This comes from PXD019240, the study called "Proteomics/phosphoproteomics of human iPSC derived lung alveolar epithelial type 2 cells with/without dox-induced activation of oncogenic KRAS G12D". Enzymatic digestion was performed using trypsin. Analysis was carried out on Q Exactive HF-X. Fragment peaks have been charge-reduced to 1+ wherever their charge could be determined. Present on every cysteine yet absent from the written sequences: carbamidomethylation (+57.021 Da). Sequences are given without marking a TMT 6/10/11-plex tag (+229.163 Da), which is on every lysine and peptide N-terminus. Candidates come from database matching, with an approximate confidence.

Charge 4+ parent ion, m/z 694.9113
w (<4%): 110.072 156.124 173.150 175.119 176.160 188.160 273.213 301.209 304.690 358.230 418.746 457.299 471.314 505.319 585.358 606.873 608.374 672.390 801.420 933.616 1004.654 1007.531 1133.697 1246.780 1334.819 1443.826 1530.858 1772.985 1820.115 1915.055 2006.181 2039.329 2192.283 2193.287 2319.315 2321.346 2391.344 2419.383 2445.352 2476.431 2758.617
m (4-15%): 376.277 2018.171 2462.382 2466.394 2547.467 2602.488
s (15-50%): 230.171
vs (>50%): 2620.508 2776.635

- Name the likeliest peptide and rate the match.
  AGVQSVGEKESLEAAKEK
Certainty: 99%

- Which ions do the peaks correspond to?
  y1 (376.28), y2 (505.32), y4 (933.62), y5 (1004.65), y6 (1133.70), y7 (1246.78), y10 (1820.12), y12 (2006.18), y14 (2192.28), y17 (2476.43), b1 (301.21), b2 (358.23), b3 (457.30), b4 (585.36), b5 (672.39), b10 (1443.83), b11 (1530.86), b13 (1772.99), b15 (1915.06), a1 (273.21), prec (2776.64), intact tag (230.17), y14 isotope (2193.29)